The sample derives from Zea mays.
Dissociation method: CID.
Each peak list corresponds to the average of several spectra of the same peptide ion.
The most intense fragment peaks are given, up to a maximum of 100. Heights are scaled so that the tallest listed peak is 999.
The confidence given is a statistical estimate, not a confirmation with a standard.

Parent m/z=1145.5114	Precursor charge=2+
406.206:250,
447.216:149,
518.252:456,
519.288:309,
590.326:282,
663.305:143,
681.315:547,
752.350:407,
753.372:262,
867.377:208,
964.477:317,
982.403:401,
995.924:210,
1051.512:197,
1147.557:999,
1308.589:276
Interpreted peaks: 406.21 (y3); 519.29 (y4); 590.33 (y5); 964.48 (y8); 1051.51 (y9); 1308.59 (y11); 995.92 (y17++); 447.22 (b4); 518.25 (b5); 681.32 (b6); 752.35 (b7); 867.38 (b8); 982.40 (b9); 663.31 (b6-H2O)
Candidate peptides: {"EAVFAYADDPC[+57.0215]SPNYALMQK": 0.99}
Elemental formula: C101H148N24O33S2
Monoisotopic mass: 2289.0082 Da
Intensity explained: 77%
Residues whose order the peaks leave open: E1-V3, P10-C11, P13-Y15, M18-K20